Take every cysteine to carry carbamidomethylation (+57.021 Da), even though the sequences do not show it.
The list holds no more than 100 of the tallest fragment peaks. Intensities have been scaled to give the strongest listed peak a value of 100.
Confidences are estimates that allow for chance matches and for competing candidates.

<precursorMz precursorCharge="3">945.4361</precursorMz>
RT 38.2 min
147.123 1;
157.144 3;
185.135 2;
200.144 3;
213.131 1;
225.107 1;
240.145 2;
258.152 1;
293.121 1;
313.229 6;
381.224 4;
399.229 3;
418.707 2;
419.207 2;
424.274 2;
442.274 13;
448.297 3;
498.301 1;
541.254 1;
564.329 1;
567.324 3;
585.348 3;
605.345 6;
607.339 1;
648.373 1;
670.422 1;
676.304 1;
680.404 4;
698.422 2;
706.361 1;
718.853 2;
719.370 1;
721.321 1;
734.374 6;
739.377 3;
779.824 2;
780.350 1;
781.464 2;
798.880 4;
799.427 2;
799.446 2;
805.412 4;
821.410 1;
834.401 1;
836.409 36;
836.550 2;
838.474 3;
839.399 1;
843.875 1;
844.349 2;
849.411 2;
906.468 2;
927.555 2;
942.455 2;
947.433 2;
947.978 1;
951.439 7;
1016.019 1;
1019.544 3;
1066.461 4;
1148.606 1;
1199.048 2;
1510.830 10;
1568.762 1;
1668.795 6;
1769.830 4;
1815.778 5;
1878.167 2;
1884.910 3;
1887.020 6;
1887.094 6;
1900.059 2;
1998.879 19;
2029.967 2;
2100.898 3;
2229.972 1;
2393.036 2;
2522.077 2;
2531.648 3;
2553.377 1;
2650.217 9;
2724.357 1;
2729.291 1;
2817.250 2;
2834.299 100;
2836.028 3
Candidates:
1) LAKEYEATLEKCCATDDPPTCYAK [near certain]
Mods: only the fixed ones
Formula: C120H188N30O43S3
Theoretical neutral mass: 2833.2609 Da
Precursor mass error: +9.0 ppm
Protein: Albumin (ALB, P49822)
Species: Canis lupus
Precursor neutral mass: 2833.286 Da
Order not shown by the fragments: L1-A2, P19-T20, Y22-K24
What each peak is: 185.135 = b2; 200.144 = y2-H2O; 213.131 = b4-NH3^2; 258.152 = internal-KE; 293.121 = internal-EY; 313.229 = b3; 381.224 = y3; 418.707 = y7^2; 424.274 = b4-H2O; 442.274 = b4; 541.254 = y4; 605.345 = b5; 718.853 = b12^2; 721.321 = y6-H2O; 734.374 = b6; 739.377 = y6; 779.824 = y13^2; 798.880 = b13^2; 805.412 = b7; 834.401 = b14^2; 836.409 = y7; 843.875 = y14^2; 906.468 = b8; 942.455 = b16^2; 951.439 = y8; 1019.544 = b9; 1066.461 = y9; 1148.606 = b10; 1815.778 = y15; 1998.879 = b17; 2029.967 = y17; 2100.898 = y18; 2229.972 = y19; 2393.036 = y20; 2522.077 = y21; 2650.217 = y22; 2834.299 = parent

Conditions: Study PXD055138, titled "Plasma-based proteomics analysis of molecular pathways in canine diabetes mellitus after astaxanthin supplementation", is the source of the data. Species of origin: Canis lupus familiaris. Label-free plasma proteomics examined how diabetes mellitus alters the canine plasma proteome and whether 90 days of daily oral astaxanthin supplementation, given alongside standard treatment, shifts it. Diabetic dogs were sampled before (day 0) and after (day 90) supplementation, and clinically healthy dogs were sampled once as controls. Plasma samples were pooled within each group before analysis. Plasma protein clean-up, urea solubilisation, DTT reduction, iodoacetamide alkylation, tryptic digestion; nano-LC (Ultimate 3000, C18) with positive-mode MS/MS on a Bruker Q-TOF compact; MaxQuant label-free quantification. Experimental condition: material: blood plasma (pooled within group); health: diabetes mellitus; time: day 0; method: nano-LC C18, positive mode, Q-TOF compact, label-free. The proteins had been digested by trypsin.